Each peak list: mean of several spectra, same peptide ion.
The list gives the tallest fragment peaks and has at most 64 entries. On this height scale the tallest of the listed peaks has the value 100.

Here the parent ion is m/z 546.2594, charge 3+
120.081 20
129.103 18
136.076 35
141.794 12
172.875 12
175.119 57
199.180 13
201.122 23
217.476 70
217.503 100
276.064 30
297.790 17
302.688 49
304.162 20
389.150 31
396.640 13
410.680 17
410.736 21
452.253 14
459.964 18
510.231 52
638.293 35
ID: C[+57.0215]DILEPGTLQGYDR
Certainty: 0.90
Molecular formula: C69H109N19O25S
Share of listed intensity explained: 35%
Backbone bonds with an ion: 5 of 13
Taxon: Escherichia coli
Stretches of unproven order: C1-D2, L4-L9, G11-D13
Peak labels:
120.081 20 unassigned
129.103 18 unassigned
136.076 35 Y immonium
141.794 12 unassigned
172.875 12 unassigned
175.119 57 y1
199.180 13 unassigned
201.122 23 unassigned
217.476 70 unassigned
217.503 100 unassigned
276.064 30 b2
297.790 17 unassigned
302.688 49 unassigned
304.162 20 unassigned
389.150 31 b3
396.640 13 unassigned
410.680 17 unassigned
410.736 21 unassigned
452.253 14 unassigned
459.964 18 unassigned
510.231 52 y4
638.293 35 y5

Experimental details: The material is from Escherichia coli. Fragmentation by HCD.